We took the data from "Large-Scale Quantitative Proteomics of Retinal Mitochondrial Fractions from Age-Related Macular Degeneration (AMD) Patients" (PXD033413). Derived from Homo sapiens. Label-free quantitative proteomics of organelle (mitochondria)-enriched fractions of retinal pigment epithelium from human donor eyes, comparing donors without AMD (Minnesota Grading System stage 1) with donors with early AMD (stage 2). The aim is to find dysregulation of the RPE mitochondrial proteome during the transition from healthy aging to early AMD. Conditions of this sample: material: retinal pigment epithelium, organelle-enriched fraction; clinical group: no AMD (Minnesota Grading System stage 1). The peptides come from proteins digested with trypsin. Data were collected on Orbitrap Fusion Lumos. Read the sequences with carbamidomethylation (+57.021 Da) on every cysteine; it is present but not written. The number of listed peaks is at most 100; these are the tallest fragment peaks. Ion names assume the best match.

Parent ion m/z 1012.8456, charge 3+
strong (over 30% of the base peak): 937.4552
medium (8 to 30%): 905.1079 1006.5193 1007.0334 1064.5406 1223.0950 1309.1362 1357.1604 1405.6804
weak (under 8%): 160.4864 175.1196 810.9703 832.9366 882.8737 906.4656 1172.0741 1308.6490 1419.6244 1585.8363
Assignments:
y1 +R: 175.1196
y17^2: 832.9366
y18^2 +F: 906.4656
y20^2 +SL: 1006.5193
y23^2 +SED: 1172.0741
y26^2 +GDT: 1308.6490
y27^2 +P: 1357.1604
y27^3: 905.1079
y28^2 +P: 1405.6804
y28^3: 937.4552
Call: LLPPGDTSEDSLFTPRPGEGSAPGVLPSSR (90%)
Modified residues: none
Calculated monoisotopic mass: 3035.5200 Da
Precursor error: -1.7 ppm
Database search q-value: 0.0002
Protein: Pleckstrin homology domain-containing family A member 2 (PLEKHA2, Q9HB19)
Position in protein: 367-396
Precursor neutral mass: 3035.515 Da